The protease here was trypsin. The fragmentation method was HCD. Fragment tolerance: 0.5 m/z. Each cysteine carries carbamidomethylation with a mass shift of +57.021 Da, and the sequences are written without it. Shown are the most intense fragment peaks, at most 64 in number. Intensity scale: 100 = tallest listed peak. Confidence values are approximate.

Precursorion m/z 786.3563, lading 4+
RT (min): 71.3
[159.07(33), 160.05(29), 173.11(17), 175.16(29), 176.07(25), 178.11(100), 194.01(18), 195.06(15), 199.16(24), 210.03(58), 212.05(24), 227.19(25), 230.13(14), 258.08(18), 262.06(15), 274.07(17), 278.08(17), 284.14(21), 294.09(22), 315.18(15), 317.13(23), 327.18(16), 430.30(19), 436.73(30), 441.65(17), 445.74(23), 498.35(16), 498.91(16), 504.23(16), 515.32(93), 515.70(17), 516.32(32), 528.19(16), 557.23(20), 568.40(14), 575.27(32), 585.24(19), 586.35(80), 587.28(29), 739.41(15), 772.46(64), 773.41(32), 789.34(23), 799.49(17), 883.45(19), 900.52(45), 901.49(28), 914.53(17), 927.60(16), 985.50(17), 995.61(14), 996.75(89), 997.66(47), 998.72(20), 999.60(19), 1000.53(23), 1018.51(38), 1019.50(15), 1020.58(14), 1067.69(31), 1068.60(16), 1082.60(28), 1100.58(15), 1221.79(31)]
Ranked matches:
1) CGVLDDETQLAGGAGPEGEDATVQWAPQDR [0.90]
Formula: C130H200N38O51S; Error: +0.5 ppm; Measured neutral mass: 3141.396 Da; Order not shown by the fragments: C1-V3, D5-E7, T8-Q9, L10-A21, P27-D29
Peak annotations: 159.07 imm. W | 175.16 y1 | 317.13 b3 | 430.30 b4 | 515.32 y4 | 586.35 y5 | 587.28 y5 13C | 772.46 y6 | 773.41 y6 13C | 789.34 b7 | 883.45 y7-NH3 | 900.52 y7 | 901.49 y7 13C | 999.60 y8 | 1000.53 b9-H2O | 1018.51 b9 | 1019.50 b9 13C | 1082.60 y9-H2O | 1100.58 y9